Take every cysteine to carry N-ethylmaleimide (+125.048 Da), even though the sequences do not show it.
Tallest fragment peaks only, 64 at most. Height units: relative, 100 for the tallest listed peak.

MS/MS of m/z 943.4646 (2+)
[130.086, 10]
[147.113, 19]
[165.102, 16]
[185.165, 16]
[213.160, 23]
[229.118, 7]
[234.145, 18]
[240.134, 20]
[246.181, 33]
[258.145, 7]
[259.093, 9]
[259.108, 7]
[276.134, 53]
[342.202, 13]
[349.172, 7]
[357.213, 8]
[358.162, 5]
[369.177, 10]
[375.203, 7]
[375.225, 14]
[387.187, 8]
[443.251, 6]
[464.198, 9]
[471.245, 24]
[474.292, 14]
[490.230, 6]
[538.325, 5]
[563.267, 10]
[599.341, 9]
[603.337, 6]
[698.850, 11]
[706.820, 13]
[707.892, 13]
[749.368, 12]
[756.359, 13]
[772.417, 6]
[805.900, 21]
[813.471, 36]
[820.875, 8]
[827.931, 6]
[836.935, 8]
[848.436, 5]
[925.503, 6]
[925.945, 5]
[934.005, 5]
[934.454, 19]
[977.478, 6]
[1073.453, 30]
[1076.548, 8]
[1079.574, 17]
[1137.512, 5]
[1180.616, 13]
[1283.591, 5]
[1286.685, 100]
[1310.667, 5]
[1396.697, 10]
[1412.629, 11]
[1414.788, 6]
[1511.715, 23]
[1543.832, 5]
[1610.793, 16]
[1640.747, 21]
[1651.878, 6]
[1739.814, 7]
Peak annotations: y(1) +K at 147.11; y(2) +V at 246.18; y(3) +E at 375.23; y(4) +V at 474.29; y(5) +E at 603.34; y(7) +PL at 813.47; y(9) +HE at 1079.57; y(10) +T at 1180.62; y(12) +SE at 1396.70; y(12)^2 at 698.85; y(14) +VD at 1610.79; y(14)^2 at 805.90; b(2) +FQ at 276.13; b(3) +V at 375.20; b(4) +D at 490.23; b(9) at 1073.45; b(11) +PL at 1283.59; b(12) +E at 1412.63; b(12)^2 at 706.82; b(13) +V at 1511.72; b(13)^2 at 756.36; b(14) +E at 1640.75; b(14)^2 at 820.88; b(15) +V at 1739.81; y(1)-17 at 130.09; y(3)-18 at 357.21; b(2)-17 at 259.11; b(8)-17^2 at 464.20; p-18^2 at 934.45; EV internal at 229.12; LEV internal at 342.20; EVE internal at 358.16; LEVE internal at 471.25
Peptide: FQVDSETHEPLEVEVK
Match probability: 99%
Competing matches: none in contention
Modifications: none | Chemical formula: C83H128N20O30 | Mass error: +2.2 ppm | Bonds covered: 11 of 15 | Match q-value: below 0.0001

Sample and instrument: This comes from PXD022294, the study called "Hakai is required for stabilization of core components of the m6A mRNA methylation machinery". Material from Drosophila melanogaster was analysed. Proteins were cut into peptides with trypsin. Run on Q Exactive Plus, fragmented with HCD.